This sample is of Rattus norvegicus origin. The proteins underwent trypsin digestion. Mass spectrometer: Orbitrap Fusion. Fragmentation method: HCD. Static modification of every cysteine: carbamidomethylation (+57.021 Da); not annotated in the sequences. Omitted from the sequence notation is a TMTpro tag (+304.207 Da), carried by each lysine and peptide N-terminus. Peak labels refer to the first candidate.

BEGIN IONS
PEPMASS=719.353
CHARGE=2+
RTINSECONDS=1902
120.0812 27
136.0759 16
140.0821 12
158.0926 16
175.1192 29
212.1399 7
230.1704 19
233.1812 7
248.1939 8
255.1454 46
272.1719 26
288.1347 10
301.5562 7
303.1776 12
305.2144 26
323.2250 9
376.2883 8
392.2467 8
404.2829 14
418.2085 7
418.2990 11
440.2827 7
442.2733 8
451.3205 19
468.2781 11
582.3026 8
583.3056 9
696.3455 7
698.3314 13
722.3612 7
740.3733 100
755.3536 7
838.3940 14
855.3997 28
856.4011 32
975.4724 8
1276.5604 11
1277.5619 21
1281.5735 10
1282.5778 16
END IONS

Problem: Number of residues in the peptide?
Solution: 9 amino acid residues.

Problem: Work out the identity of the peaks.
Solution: 175.12 = y1, 272.17 = y2, 582.30 = y4, 740.37 = y6, 855.40 = y7, 468.28 = b1, 583.31 = b2, 698.33 = b3, 755.35 = b4, 856.40 = b5, 158.09 = y1-NH3, 255.15 = y2-NH3, 418.21 = y3-NH3, 722.36 = y6-H2O, 838.39 = b5-H2O, 440.28 = a1, 120.08 = immonium F, 136.08 = immonium Y, 305.21 = cleaved tag

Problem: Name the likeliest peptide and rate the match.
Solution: YDDGTFYPR
ID confidence: very high
Other candidates: nothing close